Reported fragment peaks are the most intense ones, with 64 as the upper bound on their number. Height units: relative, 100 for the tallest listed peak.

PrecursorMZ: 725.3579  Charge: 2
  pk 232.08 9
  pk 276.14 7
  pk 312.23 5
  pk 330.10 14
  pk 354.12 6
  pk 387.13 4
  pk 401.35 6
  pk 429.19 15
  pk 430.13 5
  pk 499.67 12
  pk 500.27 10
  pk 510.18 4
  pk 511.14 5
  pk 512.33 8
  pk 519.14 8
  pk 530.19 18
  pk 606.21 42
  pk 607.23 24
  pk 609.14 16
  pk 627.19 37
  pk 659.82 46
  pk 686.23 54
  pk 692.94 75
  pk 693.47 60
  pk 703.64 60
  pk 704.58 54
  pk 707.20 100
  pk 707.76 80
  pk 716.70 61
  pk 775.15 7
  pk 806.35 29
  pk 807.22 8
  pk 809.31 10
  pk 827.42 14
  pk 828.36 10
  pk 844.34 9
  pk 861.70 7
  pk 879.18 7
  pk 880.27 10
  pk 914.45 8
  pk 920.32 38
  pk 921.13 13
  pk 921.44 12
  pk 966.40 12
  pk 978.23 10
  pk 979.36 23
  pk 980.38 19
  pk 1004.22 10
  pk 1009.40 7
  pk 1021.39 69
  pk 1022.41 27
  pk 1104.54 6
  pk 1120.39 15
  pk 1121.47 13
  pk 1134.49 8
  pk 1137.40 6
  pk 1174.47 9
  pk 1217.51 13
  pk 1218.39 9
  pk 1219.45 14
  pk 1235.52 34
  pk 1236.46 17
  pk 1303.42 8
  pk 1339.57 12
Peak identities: 276.14 is y2 | 519.14 is y4 | 606.21 is y5 | 806.35 is y7 | 920.32 is y8 | 1021.39 is y9 | 511.14 is y9^2 | 1120.39 is y10 | 1235.52 is y11 | 330.10 is b3 | 429.19 is b4 | 530.19 is b5 | 844.34 is b8 | 1174.47 is b11 | 1303.42 is b12 | 387.13 is y3-18 | 1217.51 is y11-18 | 312.23 is b3-18 | 512.33 is b5-18 | 627.19 is b6-17 | 827.42 is b8-17 | 914.45 is b9-17 | 716.70 is parent-18^2 | 430.13 is b4 13C | 807.22 is y7 13C | 921.13 is y8 13C | 1022.41 is y9 13C | 1121.47 is y10 13C | 1218.39 is y11-18 13C | 1236.46 is y11 13C
Hits:
- LTDVTNSLSNEEK (prob. 99%)
Molecular formula: C59H100N16O26
Precursor mass error: +1.2 ppm
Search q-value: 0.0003
Protein match: Mediator of RNA polymerase II transcription subunit 15 (GAL11, P19659)
Neutral mass: 1448.701 Da
Order not shown by the fragments: L1-T2, S7-L8, N10-E11

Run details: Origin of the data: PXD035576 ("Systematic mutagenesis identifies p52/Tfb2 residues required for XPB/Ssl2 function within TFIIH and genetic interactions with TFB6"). Source species: Saccharomyces cerevisiae. Experimental condition: material: Rad3-protein A immunoprecipitate (TFIIH) from whole-cell extract; medium: CSM minus leucine; extract: IgG pull-down, TEV elution, trypsin digest. The enzyme used for digestion was trypsin. What were the spectra measured on? Orbitrap Eclipse. Low-resolution MS/MS; allow 0.5 m/z on fragment masses.